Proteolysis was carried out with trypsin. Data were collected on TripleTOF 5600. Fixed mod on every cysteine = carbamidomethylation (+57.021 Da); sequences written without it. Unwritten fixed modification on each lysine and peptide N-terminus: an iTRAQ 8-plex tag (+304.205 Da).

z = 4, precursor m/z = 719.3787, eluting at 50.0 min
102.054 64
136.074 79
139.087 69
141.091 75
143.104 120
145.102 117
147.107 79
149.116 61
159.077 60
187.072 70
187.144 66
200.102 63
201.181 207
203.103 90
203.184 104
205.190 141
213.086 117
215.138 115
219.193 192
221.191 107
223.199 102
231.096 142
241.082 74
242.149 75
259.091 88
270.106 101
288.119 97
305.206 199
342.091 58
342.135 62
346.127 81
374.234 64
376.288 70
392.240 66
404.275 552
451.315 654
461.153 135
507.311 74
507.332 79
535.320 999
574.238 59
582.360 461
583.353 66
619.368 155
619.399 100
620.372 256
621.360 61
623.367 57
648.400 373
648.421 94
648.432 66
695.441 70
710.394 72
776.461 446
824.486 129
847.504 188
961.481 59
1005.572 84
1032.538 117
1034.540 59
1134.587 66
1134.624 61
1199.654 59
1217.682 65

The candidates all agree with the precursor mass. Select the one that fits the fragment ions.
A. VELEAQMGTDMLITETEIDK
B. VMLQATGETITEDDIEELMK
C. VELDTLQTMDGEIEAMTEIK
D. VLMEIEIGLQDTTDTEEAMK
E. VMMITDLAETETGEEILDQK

B
Matches (b and y ions) = 2 for A, 11 for B, 2 for C, 4 for D and 3 for E.

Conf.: 0.99
Peak identities: {"y1": 451.315, "y2": 582.360, "y3": 695.441, "y4": 824.486, "b1": 404.275, "b2": 535.320, "b3": 648.400, "b4": 776.461, "b5": 847.504, "b7": 1005.572, "b8": 1134.624, "a1": 376.288, "a2": 507.332, "internal TG": 159.077, "internal GE": 187.072, "internal TI-CO": 187.144, "internal QA": 200.102, "internal ET-CO": 203.103, "internal ET-H2O": 213.086, "internal TI": 215.138, "internal ET": 231.096, "internal EE-H2O": 241.082, "internal LQ": 242.149, "internal EE": 259.091, "internal TGE-H2O": 270.106, "internal TGE": 288.119, "internal TED": 346.127, "internal TEDD": 461.153, "immonium E": 102.054}